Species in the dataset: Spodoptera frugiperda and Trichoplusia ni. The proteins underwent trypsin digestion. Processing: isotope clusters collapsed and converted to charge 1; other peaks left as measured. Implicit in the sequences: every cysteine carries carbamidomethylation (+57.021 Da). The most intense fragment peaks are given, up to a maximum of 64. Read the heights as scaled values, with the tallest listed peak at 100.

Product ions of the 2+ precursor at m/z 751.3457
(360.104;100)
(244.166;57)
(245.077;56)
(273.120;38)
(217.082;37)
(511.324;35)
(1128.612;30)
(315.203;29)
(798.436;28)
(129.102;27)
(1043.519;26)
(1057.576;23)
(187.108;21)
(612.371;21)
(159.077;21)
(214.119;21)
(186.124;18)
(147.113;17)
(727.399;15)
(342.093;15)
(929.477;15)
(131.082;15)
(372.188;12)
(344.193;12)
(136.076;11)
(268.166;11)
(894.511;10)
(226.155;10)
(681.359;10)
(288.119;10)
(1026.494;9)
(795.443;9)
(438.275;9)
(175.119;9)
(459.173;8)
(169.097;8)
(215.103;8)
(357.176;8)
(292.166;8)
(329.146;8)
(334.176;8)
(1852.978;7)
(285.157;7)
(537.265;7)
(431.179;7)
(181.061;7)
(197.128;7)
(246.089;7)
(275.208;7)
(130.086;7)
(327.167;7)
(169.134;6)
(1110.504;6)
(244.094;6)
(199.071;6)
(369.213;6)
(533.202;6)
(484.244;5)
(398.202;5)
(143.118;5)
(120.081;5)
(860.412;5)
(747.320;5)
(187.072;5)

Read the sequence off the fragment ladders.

Precursor m/z 751.3457 at 2+ works out to 1500.677 Da neutral mass.

Series: y; read from: C-terminus; start: water plus a proton (19.018):
y1 147.113: +128.095 = K
y2 244.166: +97.053 = P
y3 315.203: +71.037 = A
y5 511.324: +196.121 = possibly P + V
y6 612.371: +101.047 = T
y7 727.399: +115.028 = D
y8 798.436: +71.037 = A
y9 929.477: +131.041 = M
y10 1043.519: +114.042 = N
Remaining mass between the last y ion and MH+: 458.17 = a gap, left open

Reading the b ions from the N-terminus, with a proton (1.007) as the start:
b2 245.077: +244.070 = possibly D + E, or M(+15.99) + P
b3 360.104: +115.027 = D
b4 459.173: +99.069 = V

So far the sequence reads <gap 244.070>DVNMADT<gap 196.121>APK, with masses in place of the unread parts.

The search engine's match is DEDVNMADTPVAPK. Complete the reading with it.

244.070: DE, 244.070 by calculation
196.121: PV, 196.121 by calculation
Its calculated mass is 1500.677 Da, and the precursor gives 1500.677.

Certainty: almost certain, 99%
Identified fragments: 129.10 (y1-18) | 130.09 (y1-17) | 147.11 (y1) | 159.08 (int. AD-28) | 169.10 (int. AP) | 169.13 (int. PV-28) | 186.12 (int. VN-28) | 187.07 (int. AD) | 187.11 (int. DV-28) | 197.13 (int. PV) | 214.12 (int. VN) | 215.10 (int. DV) | 217.08 (a2) | 226.16 (y2-18) | 244.17 (y2) | 245.08 (b2) | 246.09 (int. NM) | 268.17 (int. PVA) | 288.12 (int. ADT) | 315.20 (y3) | 329.15 (int. DVN) | 342.09 (b3-18) | 360.10 (b3) | 369.21 (int. TPVA) | 431.18 (a4) | 459.17 (b4) | 511.32 (y5) | 612.37 (y6) | 727.40 (y7) | 798.44 (y8) | 929.48 (y9) | 1026.49 (y10-17) | 1043.52 (y10)